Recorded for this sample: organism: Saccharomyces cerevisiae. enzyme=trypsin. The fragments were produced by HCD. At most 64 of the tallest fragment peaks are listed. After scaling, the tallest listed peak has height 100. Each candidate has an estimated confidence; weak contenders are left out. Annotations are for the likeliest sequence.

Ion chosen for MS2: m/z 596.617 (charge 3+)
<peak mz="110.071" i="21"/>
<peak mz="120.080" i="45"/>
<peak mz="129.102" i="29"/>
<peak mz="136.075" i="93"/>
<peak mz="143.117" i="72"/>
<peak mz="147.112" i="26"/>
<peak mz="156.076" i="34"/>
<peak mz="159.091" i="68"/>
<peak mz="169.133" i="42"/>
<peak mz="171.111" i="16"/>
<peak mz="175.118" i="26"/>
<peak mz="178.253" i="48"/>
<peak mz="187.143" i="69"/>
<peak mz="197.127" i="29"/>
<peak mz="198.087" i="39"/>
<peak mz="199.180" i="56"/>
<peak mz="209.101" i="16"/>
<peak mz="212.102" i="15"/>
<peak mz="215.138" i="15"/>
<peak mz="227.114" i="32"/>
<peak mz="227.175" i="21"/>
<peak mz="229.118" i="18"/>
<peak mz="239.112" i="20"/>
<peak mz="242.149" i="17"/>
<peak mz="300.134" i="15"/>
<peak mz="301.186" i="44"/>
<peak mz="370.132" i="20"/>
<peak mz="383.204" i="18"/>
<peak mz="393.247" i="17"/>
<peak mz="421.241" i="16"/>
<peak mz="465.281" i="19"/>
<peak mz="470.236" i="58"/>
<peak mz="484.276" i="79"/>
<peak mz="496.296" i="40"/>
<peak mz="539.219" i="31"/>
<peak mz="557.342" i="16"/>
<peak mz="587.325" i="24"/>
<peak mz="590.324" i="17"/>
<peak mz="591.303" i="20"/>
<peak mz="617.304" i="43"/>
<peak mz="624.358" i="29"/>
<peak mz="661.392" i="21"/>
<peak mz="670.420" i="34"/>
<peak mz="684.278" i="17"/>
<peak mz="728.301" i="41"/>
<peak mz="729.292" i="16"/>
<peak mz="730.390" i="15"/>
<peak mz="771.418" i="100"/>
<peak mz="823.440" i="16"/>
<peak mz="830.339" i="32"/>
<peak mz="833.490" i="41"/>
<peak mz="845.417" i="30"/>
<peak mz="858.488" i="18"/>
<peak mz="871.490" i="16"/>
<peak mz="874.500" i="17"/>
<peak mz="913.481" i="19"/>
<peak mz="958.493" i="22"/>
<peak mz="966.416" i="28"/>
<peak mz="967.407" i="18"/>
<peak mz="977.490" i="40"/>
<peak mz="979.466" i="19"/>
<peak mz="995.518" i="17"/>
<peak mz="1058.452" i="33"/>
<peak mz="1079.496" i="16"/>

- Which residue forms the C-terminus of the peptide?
  H, that is, histidine.

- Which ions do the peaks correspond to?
  y1 at 156.076, y2 at 227.114, y4 at 383.204, y5 at 470.236, y6 at 617.304, y7 at 730.390, y8 at 845.417, y9 at 958.493, b5 at 539.219, b7 at 830.339, b9 at 1058.452, y2-H2O at 209.101, b6-H2O at 684.278, H immonium at 110.071, F immonium at 120.080, Y immonium at 136.075

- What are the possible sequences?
  DNHATYQLDLFSGVAH
Est. probability: 99%

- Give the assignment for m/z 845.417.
  That's y8 at m/z 845.417, in other words the last 8 residues (DLFSGVAH), charge 1+.

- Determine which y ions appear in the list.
  y1, y2, y4, y5, y6, y7, y8 and y9.